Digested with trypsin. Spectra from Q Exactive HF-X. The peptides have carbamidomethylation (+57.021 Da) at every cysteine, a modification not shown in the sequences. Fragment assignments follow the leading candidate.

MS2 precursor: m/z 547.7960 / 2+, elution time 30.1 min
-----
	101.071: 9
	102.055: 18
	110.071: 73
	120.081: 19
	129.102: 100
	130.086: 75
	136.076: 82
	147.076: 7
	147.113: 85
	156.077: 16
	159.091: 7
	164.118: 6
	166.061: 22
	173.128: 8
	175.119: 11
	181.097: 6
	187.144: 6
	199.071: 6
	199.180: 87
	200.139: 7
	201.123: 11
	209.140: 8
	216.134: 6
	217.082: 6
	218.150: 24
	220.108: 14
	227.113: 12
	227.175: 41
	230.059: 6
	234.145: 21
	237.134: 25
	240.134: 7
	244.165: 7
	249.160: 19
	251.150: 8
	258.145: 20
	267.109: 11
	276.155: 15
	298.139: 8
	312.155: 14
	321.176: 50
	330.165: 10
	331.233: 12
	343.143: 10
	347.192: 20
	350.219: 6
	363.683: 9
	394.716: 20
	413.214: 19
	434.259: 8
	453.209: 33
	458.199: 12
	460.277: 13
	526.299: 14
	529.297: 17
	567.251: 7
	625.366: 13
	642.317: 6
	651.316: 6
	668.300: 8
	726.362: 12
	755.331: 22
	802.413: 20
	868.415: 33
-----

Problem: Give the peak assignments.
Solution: immonium E at 102.055; immonium H at 110.071; y1 at 156.077; a2 at 199.180; y2 at 227.113; b2 at 227.175; internal-PEA at 298.139; y4 at 453.209; y5 at 567.251; y6 at 668.300; y7 at 755.331; y8 at 868.415

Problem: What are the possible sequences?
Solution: LILSTNPEAH (prob. 99%)

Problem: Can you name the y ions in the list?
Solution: y1, y2, y4, y5, y6, y7 and y8.

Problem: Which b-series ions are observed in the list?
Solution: b2.